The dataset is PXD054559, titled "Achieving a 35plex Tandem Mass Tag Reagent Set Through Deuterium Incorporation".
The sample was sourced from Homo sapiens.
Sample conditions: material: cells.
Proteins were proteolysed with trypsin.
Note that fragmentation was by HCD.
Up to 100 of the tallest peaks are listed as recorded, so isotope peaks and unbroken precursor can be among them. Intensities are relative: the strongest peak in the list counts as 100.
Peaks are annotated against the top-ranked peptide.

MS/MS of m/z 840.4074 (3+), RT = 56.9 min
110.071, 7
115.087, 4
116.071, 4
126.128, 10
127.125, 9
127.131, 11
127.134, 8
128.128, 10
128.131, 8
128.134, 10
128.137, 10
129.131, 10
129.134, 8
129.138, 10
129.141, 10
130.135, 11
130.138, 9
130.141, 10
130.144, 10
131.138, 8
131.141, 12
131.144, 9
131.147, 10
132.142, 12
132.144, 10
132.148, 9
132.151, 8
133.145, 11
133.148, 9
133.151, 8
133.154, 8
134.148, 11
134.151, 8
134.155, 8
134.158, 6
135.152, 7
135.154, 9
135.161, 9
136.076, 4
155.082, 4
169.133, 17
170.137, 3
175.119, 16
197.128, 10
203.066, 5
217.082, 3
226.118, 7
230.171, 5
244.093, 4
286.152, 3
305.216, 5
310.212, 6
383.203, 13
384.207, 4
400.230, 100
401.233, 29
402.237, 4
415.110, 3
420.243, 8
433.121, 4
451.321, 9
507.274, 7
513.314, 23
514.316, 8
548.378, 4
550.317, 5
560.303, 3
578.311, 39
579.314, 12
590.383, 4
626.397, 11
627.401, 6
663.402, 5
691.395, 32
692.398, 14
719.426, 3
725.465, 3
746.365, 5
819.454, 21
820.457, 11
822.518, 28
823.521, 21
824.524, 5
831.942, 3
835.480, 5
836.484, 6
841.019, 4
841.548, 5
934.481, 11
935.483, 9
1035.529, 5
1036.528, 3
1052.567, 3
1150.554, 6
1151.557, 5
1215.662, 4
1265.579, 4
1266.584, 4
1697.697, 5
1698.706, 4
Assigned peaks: reporter 126.128, reporter 127.125, reporter 127.131, reporter 127.134, reporter 128.128, reporter 128.131, reporter 128.134, reporter 128.137, reporter 129.131, reporter 129.134, reporter 129.138, reporter 129.141, reporter 130.135, reporter 130.138, reporter 130.141, reporter 130.144, reporter 131.138, reporter 131.141, reporter 131.144, reporter 131.147, reporter 132.142, reporter 132.144, reporter 132.148, reporter 132.151, reporter 133.145, reporter 133.148, reporter 133.151, reporter 133.154, reporter 134.148, reporter 134.151, reporter 134.155, reporter 134.158, reporter 135.152, reporter 135.154, reporter 135.161, internal-PG 155.082, internal-PV-CO 169.133, internal-PV-CO iso1 170.137, y1 175.119, internal-PV 197.128, internal-DS 203.066, internal-DT 217.082, internal-PGA 226.118, internal-QD 244.093, y3-NH3 286.152, cleaved tag 305.216, internal-PVL 310.212, y4-NH3 383.203, y4-NH3 iso1 384.207, y4 400.230, y4 iso1 401.233, y4 iso2 402.237, b1 420.243, internal-DDSD 433.121, b2 507.274, y5 513.314, y5 iso1 514.316, a3 550.317, b3-H2O 560.303, b3 578.311, b3 iso1 579.314, y6 626.397, y6 iso1 627.401, a4 663.402, b4 691.395, b4 iso1 692.398, y7 725.465, b5 819.454, b5 iso1 820.457, y8 822.518, y8 iso1 823.521, y8 iso2 824.524, b6 934.481, b6 iso1 935.483, b7 1035.529, b7 iso1 1036.528, y10 1052.567, b8 1150.554, b8 iso1 1151.557, b9 1265.579, b9 iso1 1266.584, b13 1697.697, b13 iso1 1698.706
Sequence: (tmtpro)-DSALQDTDDSDDDPVLIPGAR (0.99)
Modifications: a TMTpro tag on the N-terminus; Molecular formula: C98[13C]7H168N26[15N]2O43; Mass error: +0.3 ppm; Intensity explained: 92%; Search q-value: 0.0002; Protein match: DDB1- and CUL4-associated factor 6 (DCAF6, Q58WW2); Organism: Homo sapiens; Order not fixed by the main ion series: S10-D11, P18-A20